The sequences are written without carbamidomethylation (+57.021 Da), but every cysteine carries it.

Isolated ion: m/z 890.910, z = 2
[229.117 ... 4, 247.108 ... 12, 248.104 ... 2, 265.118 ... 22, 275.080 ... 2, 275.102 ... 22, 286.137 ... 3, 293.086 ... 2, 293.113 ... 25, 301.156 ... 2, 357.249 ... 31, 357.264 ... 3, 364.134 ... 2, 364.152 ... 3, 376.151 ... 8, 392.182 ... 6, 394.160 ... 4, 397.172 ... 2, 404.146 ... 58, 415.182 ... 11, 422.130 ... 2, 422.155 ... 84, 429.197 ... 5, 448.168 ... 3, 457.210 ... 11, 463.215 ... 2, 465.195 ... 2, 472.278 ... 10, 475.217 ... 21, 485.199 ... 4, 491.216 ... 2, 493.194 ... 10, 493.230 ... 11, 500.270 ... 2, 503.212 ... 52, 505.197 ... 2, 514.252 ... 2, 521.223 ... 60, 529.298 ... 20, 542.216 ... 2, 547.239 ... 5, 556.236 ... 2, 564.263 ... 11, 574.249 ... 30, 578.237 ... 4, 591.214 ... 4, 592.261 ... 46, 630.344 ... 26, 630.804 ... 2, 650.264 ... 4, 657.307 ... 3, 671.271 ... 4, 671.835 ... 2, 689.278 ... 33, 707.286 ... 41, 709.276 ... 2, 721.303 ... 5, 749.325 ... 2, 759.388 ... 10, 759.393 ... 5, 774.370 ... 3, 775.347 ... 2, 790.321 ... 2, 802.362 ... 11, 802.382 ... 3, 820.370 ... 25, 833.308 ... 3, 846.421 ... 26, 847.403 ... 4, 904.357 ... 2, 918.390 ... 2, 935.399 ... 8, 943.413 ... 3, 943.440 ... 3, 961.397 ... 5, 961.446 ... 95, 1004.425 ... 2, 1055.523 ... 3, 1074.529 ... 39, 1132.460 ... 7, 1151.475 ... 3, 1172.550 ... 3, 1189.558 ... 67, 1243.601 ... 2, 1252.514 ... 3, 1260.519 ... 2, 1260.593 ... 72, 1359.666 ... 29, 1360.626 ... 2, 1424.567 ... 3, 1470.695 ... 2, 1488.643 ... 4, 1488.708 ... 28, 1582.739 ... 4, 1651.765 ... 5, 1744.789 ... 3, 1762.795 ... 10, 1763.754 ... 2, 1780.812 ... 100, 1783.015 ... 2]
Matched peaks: 229.117 internal-EV, 265.118 a2+, 275.102 b2-H2O+, 293.113 b2+, 357.249 y3+, 392.182 internal-YEV, 394.160 a3+, 404.146 b3-H2O+, 415.182 internal-EVAD, 422.155 b3+, 463.215 internal-YEVA, 472.278 y4+, 493.230 a4+, 503.212 b4-H2O+, 521.223 b4+, 529.298 y5+, 564.263 a5+, 574.249 b5-H2O+, 592.261 b5+, 630.344 y6+, 630.804 y12++, 689.278 b6-H2O+, 707.286 b6+, 759.388 y7+, 802.362 b7-H2O+, 820.370 b7+, 846.421 y8+, 935.399 b8+, 943.440 y9-H2O+, 961.446 y9+, 1004.425 b9-H2O+, 1074.529 y10+, 1151.475 b10+, 1189.558 y11+, 1252.514 b11+, 1260.593 y12+, 1359.666 y13+, 1424.567 b13+, 1470.695 y14-H2O+, 1488.708 y14+, 1651.765 y15+, 1780.812 prec+
Peptide candidates:
  EYEVADIDSETGDPIK (confidence 0.99)
Formula: C76H117N17O32
Calculated monoisotopic mass: 1779.8051 Da
Intensity explained: 84%
Neutral mass: 1779.805 Da
Order taken from the database: P14-K16

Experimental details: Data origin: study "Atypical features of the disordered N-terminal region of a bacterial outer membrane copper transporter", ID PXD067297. Sample: Caulobacter vibrioides NA1000. Experimental condition: strain: NA1000; medium: PYE. Protease: trypsin. The instrument used was timsTOF Pro.